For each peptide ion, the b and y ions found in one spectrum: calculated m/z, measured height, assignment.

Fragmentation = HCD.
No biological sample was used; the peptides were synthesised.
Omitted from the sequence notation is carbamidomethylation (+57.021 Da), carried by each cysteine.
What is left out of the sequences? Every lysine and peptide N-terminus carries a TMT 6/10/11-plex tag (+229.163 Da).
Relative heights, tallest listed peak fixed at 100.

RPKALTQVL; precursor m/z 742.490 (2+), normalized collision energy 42
132.102: 9.0 y1;
231.170: 9.0 y2;
386.271: 54.0 b1;
456.313: 13.0 b4^2;
483.324: 4.0 b2;
512.855: 23.0 b5^2;
563.379: 51.0 b6^2;
627.408: 100.0 b7^2;
676.943: 11.0 b8^2;
911.619: 4.0 b4;
1024.703: 4.0 b5;
1098.708: 16.0 y8;
1125.751: 10.0 b6;
1253.809: 7.0 b7

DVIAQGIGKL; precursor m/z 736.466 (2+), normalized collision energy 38
345.197: 100.0 b1;
444.266: 97.0 b2;
489.360: 14.0 y2;
546.381: 53.0 y3;
557.350: 72.0 b3;
628.387: 45.0 b4;
659.465: 14.0 y4;
670.919: 23.0 b9^2;
716.487: 48.0 y5;
756.445: 29.0 b5;
813.467: 28.0 b6;
844.545: 24.0 y6;
915.582: 42.0 y7;
926.551: 14.0 b7;
983.572: 6.0 b8;
1028.667: 18.0 y8;
1127.735: 9.0 y9

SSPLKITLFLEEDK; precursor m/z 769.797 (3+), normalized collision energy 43
317.202: 39.0 b1;
376.276: 100.0 y1;
404.234: 40.0 b2;
486.318: 68.0 b5^2;
491.303: 26.0 y2;
501.287: 2.0 b3;
542.860: 35.0 b6^2;
593.384: 62.0 b7^2;
614.371: 15.0 b4;
620.345: 23.0 y3;
649.926: 30.0 b8^2;
723.460: 17.0 b9^2;
749.388: 24.0 y4;
780.002: 4.0 b10^2;
844.524: 4.0 b11^2;
847.511: 3.0 y10^2;
862.472: 16.0 y5;
909.045: 1.0 b12^2;
952.579: 4.0 y12^2;
966.558: 3.0 b13^2;
971.629: 6.0 b5;
1009.540: 15.0 y6;
1084.713: 2.0 b6;
1122.624: 6.0 y7;
1185.761: 3.0 b7;
1223.672: 9.0 y8;
1298.845: 1.0 b8;
1336.756: 4.0 y9